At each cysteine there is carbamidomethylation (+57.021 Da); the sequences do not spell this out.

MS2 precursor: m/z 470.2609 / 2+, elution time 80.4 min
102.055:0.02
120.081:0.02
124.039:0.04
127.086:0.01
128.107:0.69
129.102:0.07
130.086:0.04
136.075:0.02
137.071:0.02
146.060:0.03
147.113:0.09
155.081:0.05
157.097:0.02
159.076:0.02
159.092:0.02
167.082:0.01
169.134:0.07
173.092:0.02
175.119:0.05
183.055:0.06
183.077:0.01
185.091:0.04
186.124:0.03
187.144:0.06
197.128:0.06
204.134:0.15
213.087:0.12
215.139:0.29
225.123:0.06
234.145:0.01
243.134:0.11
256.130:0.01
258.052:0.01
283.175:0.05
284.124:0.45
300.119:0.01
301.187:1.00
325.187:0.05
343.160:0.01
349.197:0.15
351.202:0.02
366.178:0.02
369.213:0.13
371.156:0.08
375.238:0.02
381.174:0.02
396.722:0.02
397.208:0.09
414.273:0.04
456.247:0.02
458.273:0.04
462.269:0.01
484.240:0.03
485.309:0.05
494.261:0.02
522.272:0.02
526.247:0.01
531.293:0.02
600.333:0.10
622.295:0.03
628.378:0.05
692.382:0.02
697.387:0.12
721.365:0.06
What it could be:
1. [Acetyl]-LSPDAIPGK (99%)
Theoretical neutral mass: 938.5073 Da; Backbone bonds with an ion: 7 of 8; From protein: Fatty acid synthase (FASN, P49327); Organism: Homo sapiens; Residues whose order the peaks leave open: L1-S2
Annotated peaks: 127.09: internal-PG-CO, 128.11: a1, 129.10: y1-H2O, 130.09: y1-NH3, 147.11: y1, 155.08: internal-PG, 157.10: internal-SP-CO, 167.08: internal-SP-H2O, 185.09: internal-SP, 186.12: y2-H2O, 204.13: y2, 213.09: internal-PD, 215.14: a2, 225.12: b2-H2O, 243.13: b2, 283.18: y3-H2O, 284.12: internal-PDA, 300.12: internal-SPD, 301.19: y3, 349.20: y7++, 371.16: internal-SPDA, 397.21: internal-PDAI, 414.27: y4, 485.31: y5, 494.26: internal-PDAIP, 526.25: b5, 600.33: y6, 697.39: y7

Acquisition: The material is from Homo sapiens. Enzyme used for proteolysis: trypsin. MS/MS fragmentation: HCD.